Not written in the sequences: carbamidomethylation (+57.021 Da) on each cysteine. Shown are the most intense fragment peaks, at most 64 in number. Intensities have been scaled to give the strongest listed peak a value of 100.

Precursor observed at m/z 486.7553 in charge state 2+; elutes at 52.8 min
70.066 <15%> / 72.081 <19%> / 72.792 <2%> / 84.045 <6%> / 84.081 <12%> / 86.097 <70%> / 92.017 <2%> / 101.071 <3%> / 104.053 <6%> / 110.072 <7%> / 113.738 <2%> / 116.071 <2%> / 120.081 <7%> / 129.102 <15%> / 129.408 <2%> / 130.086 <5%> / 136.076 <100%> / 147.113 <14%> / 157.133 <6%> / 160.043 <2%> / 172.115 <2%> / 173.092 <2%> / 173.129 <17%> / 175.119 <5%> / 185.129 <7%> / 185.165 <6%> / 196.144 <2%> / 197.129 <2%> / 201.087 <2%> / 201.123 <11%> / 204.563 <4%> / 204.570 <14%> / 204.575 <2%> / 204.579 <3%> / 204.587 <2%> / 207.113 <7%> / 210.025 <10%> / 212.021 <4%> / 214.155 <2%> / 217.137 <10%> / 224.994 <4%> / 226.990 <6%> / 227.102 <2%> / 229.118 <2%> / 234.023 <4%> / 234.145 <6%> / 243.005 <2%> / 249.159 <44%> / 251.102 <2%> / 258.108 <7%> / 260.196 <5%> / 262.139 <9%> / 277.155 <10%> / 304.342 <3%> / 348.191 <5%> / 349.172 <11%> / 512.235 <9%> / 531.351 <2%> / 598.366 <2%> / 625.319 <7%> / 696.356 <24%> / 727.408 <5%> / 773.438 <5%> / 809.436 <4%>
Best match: YLALYSDK [secure, 99%]
Formula: C46H69N9O14 | Mass error: -0.4 ppm | Bonds covered: 7 of 7 | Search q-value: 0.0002 | Precursor neutral mass: 971.496 Da | Residues the ladder does not order: none
Explained peaks: y1 at 147.113, y2 at 262.139, y3 at 349.172, y4 at 512.235, y5 at 625.319, y6 at 696.356, y7 at 809.436, b2 at 277.155, b3 at 348.191, y1-H2O at 129.102, y1-NH3 at 130.086, a2 at 249.159, LA-CO internal at 157.133, LA internal at 185.129, YS internal at 251.102, imm. K-NH3 at 84.081, imm. L/I at 86.097, imm. Y at 136.076

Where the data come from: The sample was digested using trypsin. The spectra were recorded on Q Exactive.